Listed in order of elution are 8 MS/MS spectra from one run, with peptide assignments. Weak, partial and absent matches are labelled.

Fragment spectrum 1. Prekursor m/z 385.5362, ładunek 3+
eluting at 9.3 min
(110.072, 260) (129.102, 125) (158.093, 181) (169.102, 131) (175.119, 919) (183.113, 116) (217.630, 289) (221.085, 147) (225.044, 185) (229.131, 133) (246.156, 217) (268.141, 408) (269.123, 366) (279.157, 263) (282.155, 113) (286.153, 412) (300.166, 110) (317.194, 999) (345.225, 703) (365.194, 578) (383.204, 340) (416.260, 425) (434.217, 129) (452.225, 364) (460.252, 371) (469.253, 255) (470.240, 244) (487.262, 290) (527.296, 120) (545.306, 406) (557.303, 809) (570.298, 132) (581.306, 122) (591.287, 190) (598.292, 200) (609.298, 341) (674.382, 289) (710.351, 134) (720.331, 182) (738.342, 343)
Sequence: ERPSQPDGLR, probability 0.99
Identified fragments:
(110.072, 260)[?] (129.102, 125)[?] (158.093, 181)[y(1)-NH3] (169.102, 131)[?] (175.119, 919)[y(1)] (183.113, 116)[?] (217.630, 289)[?] (221.085, 147)[?] (225.044, 185)[?] (229.131, 133)[?] (246.156, 217)[?] (268.141, 408)[b(2)-H2O] (269.123, 366)[b(2)-NH3] (279.157, 263)[y(5)²⁺] (282.155, 113)[?] (286.153, 412)[b(2)] (300.166, 110)[?] (317.194, 999)[?] (345.225, 703)[y(3)] (365.194, 578)[b(3)-H2O] (383.204, 340)[b(3)] (416.260, 425)[?] (434.217, 129)[?] (452.225, 364)[b(4)-H2O] (460.252, 371)[y(4)] (469.253, 255)[int(RPSQ)] (470.240, 244)[b(4)] (487.262, 290)[?] (527.296, 120)[?] (545.306, 406)[?] (557.303, 809)[y(5)] (570.298, 132)[a(5)] (581.306, 122)[?] (591.287, 190)[?] (598.292, 200)[b(5)] (609.298, 341)[?] (674.382, 289)[?] (710.351, 134)[?] (720.331, 182)[?] (738.342, 343)[?]
Probable co-eluting peptide: ERPPEEVAAR [z=3] - 246.156 -> y(2), 317.194 -> y(3), 416.260 -> y(4), 545.306 -> y(5), 609.298 -> b(5), 738.342 -> b(6)

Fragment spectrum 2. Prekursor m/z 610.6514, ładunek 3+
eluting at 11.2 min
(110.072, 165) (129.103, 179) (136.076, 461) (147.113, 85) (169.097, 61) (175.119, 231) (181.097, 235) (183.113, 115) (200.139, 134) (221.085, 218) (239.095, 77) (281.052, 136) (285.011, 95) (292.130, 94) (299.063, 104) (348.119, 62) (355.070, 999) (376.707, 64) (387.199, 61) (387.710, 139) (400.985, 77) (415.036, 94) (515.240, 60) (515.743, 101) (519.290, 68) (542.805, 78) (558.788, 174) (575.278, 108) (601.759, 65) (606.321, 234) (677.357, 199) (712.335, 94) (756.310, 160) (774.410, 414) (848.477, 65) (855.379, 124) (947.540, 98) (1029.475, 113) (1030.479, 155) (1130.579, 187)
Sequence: QVDQTKPSTAPASGSSLR, probability 0.90
Identified fragments:
(110.072, 165)[?] (129.103, 179)[?] (136.076, 461)[?] (147.113, 85)[?] (169.097, 61)[?] (175.119, 231)[y(1)] (181.097, 235)[?] (183.113, 115)[?] (200.139, 134)[a(2)] (221.085, 218)[?] (239.095, 77)[?] (281.052, 136)[?] (285.011, 95)[?] (292.130, 94)[?] (299.063, 104)[?] (348.119, 62)[?] (355.070, 999)[?] (376.707, 64)[?] (387.199, 61)[?] (387.710, 139)[y(8)²⁺] (400.985, 77)[?] (415.036, 94)[?] (515.240, 60)[?] (515.743, 101)[?] (519.290, 68)[y(5)] (542.805, 78)[?] (558.788, 174)[?] (575.278, 108)[?] (601.759, 65)[?] (606.321, 234)[y(6)] (677.357, 199)[y(7)] (712.335, 94)[?] (756.310, 160)[?] (774.410, 414)[y(8)] (848.477, 65)[?] (855.379, 124)[?] (947.540, 98)[?] (1029.475, 113)[?] (1030.479, 155)[?] (1130.579, 187)[y(12)]
Probable co-eluting peptide: YQC(cam)AC(cam)NPGYHSTPDR [z=3] - 292.130 -> b(2), 387.199 -> y(3), 575.278 -> y(5), 712.335 -> y(6), 1029.475 -> y(9)

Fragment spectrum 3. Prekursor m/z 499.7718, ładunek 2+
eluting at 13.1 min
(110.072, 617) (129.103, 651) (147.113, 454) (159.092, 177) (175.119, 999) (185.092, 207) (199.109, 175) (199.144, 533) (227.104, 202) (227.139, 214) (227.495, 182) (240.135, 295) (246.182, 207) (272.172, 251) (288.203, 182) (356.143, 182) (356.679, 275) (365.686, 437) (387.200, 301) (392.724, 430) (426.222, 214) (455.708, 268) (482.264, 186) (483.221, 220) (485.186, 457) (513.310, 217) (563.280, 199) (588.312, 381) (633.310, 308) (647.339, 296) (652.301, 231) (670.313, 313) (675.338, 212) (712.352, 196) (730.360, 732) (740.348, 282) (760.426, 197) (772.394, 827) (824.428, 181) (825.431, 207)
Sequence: ANNSVLQPR, probability 0.60; else anything else, probability 0.40
Identified fragments:
(110.072, 617)[?] (129.103, 651)[?] (147.113, 454)[?] (159.092, 177)[?] (175.119, 999)[y(1)] (185.092, 207)[?] (199.109, 175)[?] (199.144, 533)[?] (227.104, 202)[?] (227.139, 214)[?] (227.495, 182)[?] (240.135, 295)[?] (246.182, 207)[?] (272.172, 251)[y(2)] (288.203, 182)[?] (356.143, 182)[?] (356.679, 275)[?] (365.686, 437)[?] (387.200, 301)[?] (392.724, 430)[?] (426.222, 214)[?] (455.708, 268)[?] (482.264, 186)[?] (483.221, 220)[?] (485.186, 457)[?] (513.310, 217)[y(4)] (563.280, 199)[?] (588.312, 381)[?] (633.310, 308)[?] (647.339, 296)[?] (652.301, 231)[?] (670.313, 313)[?] (675.338, 212)[?] (712.352, 196)[?] (730.360, 732)[?] (740.348, 282)[?] (760.426, 197)[?] (772.394, 827)[?] (824.428, 181)[b(8)] (825.431, 207)[?]

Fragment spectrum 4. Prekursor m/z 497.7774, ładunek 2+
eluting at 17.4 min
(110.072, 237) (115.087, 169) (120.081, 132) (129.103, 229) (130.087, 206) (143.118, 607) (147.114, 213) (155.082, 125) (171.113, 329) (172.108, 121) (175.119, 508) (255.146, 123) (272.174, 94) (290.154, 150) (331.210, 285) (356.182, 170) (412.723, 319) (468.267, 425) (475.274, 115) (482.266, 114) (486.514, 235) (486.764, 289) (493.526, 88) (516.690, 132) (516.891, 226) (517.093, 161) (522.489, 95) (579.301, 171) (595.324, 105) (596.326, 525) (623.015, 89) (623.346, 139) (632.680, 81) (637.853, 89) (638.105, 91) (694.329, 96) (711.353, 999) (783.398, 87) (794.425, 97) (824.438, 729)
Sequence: GLLDQHGVR, probability 0.99
Identified fragments:
(110.072, 237)[imm(H)] (115.087, 169)[?] (120.081, 132)[?] (129.103, 229)[?] (130.087, 206)[?] (143.118, 607)[a(2)] (147.114, 213)[?] (155.082, 125)[?] (171.113, 329)[b(2)] (172.108, 121)[?] (175.119, 508)[y(1)] (255.146, 123)[?] (272.174, 94)[?] (290.154, 150)[y(5)-NH3²⁺] (331.210, 285)[y(3)] (356.182, 170)[y(6)²⁺] (412.723, 319)[y(7)²⁺] (468.267, 425)[y(4)] (475.274, 115)[?] (482.266, 114)[?] (486.514, 235)[?] (486.764, 289)[?] (493.526, 88)[?] (516.690, 132)[?] (516.891, 226)[?] (517.093, 161)[?] (522.489, 95)[?] (579.301, 171)[y(5)-NH3] (595.324, 105)[?] (596.326, 525)[y(5)] (623.015, 89)[?] (623.346, 139)[?] (632.680, 81)[?] (637.853, 89)[?] (638.105, 91)[?] (694.329, 96)[y(6)-NH3] (711.353, 999)[y(6)] (783.398, 87)[?] (794.425, 97)[?] (824.438, 729)[y(7)]

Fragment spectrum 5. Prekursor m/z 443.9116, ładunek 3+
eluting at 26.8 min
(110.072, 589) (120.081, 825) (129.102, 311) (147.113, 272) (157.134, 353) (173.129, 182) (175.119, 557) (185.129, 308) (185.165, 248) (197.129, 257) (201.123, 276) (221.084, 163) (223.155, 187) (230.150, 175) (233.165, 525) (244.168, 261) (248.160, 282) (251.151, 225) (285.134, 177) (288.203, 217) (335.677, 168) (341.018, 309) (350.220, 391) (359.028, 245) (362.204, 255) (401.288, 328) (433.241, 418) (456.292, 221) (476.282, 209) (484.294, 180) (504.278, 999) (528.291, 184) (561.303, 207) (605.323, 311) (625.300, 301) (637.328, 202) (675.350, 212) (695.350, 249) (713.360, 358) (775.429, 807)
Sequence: VLHFSEIAANTK, probability 0.99
Identified fragments:
(110.072, 589)[imm(H)] (120.081, 825)[imm(F)] (129.102, 311)[y(1)-H2O] (147.113, 272)[y(1)] (157.134, 353)[?] (173.129, 182)[?] (175.119, 557)[?] (185.129, 308)[?] (185.165, 248)[a(2)] (197.129, 257)[?] (201.123, 276)[?] (221.084, 163)[?] (223.155, 187)[?] (230.150, 175)[y(2)-H2O] (233.165, 525)[?] (244.168, 261)[?] (248.160, 282)[y(2)] (251.151, 225)[?] (285.134, 177)[?] (288.203, 217)[?] (335.677, 168)[?] (341.018, 309)[?] (350.220, 391)[b(3)] (359.028, 245)[?] (362.204, 255)[y(3)] (401.288, 328)[?] (433.241, 418)[y(4)] (456.292, 221)[?] (476.282, 209)[?] (484.294, 180)[?] (504.278, 999)[y(5)] (528.291, 184)[?] (561.303, 207)[?] (605.323, 311)[?] (625.300, 301)[?] (637.328, 202)[?] (675.350, 212)[?] (695.350, 249)[b(6)-H2O] (713.360, 358)[b(6)] (775.429, 807)[?]

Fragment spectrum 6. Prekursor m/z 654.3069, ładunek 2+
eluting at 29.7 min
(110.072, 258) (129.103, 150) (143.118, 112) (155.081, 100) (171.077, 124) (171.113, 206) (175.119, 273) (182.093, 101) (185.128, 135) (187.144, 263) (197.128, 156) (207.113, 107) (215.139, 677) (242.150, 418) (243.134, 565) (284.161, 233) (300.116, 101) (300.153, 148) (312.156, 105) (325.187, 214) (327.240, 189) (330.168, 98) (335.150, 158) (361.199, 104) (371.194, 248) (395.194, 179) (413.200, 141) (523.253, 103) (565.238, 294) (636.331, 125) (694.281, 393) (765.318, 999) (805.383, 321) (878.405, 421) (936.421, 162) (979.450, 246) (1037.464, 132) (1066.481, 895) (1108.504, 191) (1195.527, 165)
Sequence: QAATMSEVEWR, probability 0.90
Identified fragments:
(110.072, 258)[?] (129.103, 150)[?] (143.118, 112)[?] (155.081, 100)[?] (171.077, 124)[?] (171.113, 206)[?] (175.119, 273)[y(1)] (182.093, 101)[b(2)-H2O] (185.128, 135)[?] (187.144, 263)[?] (197.128, 156)[?] (207.113, 107)[?] (215.139, 677)[?] (242.150, 418)[?] (243.134, 565)[?] (284.161, 233)[?] (300.116, 101)[?] (300.153, 148)[?] (312.156, 105)[?] (325.187, 214)[?] (327.240, 189)[?] (330.168, 98)[?] (335.150, 158)[?] (361.199, 104)[y(2)] (371.194, 248)[?] (395.194, 179)[?] (413.200, 141)[?] (523.253, 103)[?] (565.238, 294)[?] (636.331, 125)[?] (694.281, 393)[?] (765.318, 999)[?] (805.383, 321)[y(6)] (878.405, 421)[?] (936.421, 162)[y(7)] (979.450, 246)[?] (1037.464, 132)[y(8)] (1066.481, 895)[?] (1108.504, 191)[y(9)] (1195.527, 165)[?]

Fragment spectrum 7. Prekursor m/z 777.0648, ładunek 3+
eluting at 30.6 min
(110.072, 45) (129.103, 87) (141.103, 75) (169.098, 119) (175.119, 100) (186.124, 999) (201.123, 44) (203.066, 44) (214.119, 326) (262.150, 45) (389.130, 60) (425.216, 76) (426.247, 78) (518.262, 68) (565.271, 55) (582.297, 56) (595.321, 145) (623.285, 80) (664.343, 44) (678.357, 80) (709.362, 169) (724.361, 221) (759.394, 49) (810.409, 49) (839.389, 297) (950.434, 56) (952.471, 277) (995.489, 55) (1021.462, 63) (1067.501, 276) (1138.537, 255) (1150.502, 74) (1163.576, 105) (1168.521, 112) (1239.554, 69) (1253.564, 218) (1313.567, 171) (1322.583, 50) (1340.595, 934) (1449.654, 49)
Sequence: LGPVSAEGTTGPVPAGQTPGEPGPR, probability 0.90
Identified fragments:
(110.072, 45)[?] (129.103, 87)[?] (141.103, 75)[?] (169.098, 119)[?] (175.119, 100)[y(1)] (186.124, 999)[?] (201.123, 44)[?] (203.066, 44)[?] (214.119, 326)[?] (262.150, 45)[?] (389.130, 60)[?] (425.216, 76)[?] (426.247, 78)[y(4)] (518.262, 68)[?] (565.271, 55)[?] (582.297, 56)[y(12)²⁺] (595.321, 145)[?] (623.285, 80)[?] (664.343, 44)[?] (678.357, 80)[?] (709.362, 169)[y(7)] (724.361, 221)[?] (759.394, 49)[y(16)²⁺] (810.409, 49)[y(8)] (839.389, 297)[?] (950.434, 56)[?] (952.471, 277)[b(11)-H2O] (995.489, 55)[y(10)] (1021.462, 63)[?] (1067.501, 276)[?] (1138.537, 255)[?] (1150.502, 74)[?] (1163.576, 105)[y(12)] (1168.521, 112)[?] (1239.554, 69)[?] (1253.564, 218)[?] (1313.567, 171)[?] (1322.583, 50)[?] (1340.595, 934)[?] (1449.654, 49)[?]

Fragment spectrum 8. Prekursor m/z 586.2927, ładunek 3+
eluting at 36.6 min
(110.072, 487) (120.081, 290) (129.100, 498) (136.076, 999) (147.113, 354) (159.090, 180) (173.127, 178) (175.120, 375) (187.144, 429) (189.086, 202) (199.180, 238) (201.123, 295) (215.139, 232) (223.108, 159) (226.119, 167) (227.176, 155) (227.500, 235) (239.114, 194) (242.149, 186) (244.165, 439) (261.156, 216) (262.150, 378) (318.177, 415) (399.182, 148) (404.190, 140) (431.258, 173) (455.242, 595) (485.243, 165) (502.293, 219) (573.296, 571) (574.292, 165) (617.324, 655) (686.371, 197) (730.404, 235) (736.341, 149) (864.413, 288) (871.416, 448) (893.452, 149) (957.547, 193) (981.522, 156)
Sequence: YSDKELQYIDAIGNK, probability 0.90
Identified fragments:
(110.072, 487)[?] (120.081, 290)[?] (129.100, 498)[y(1)-H2O] (136.076, 999)[imm(Y)] (147.113, 354)[y(1)] (159.090, 180)[?] (173.127, 178)[?] (175.120, 375)[?] (187.144, 429)[?] (189.086, 202)[?] (199.180, 238)[?] (201.123, 295)[?] (215.139, 232)[?] (223.108, 159)[a(2)] (226.119, 167)[?] (227.176, 155)[?] (227.500, 235)[?] (239.114, 194)[?] (242.149, 186)[int(AIG)] (244.165, 439)[?] (261.156, 216)[y(2)] (262.150, 378)[?] (318.177, 415)[y(3)] (399.182, 148)[?] (404.190, 140)[?] (431.258, 173)[y(4)] (455.242, 595)[?] (485.243, 165)[?] (502.293, 219)[y(5)] (573.296, 571)[?] (574.292, 165)[?] (617.324, 655)[y(6)] (686.371, 197)[?] (730.404, 235)[y(7)] (736.341, 149)[b(6)] (864.413, 288)[b(7)] (871.416, 448)[?] (893.452, 149)[?] (957.547, 193)[?] (981.522, 156)[?]

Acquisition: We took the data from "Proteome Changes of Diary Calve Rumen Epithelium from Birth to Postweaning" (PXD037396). Sample origin: Bos taurus. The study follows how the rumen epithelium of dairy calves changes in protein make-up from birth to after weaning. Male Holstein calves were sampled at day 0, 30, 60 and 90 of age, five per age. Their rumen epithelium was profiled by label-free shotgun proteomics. Sample conditions: strain: Holstein; material: rumen epithelium. Cleaved with trypsin. Data were collected with HCD fragmentation on Q Exactive HF.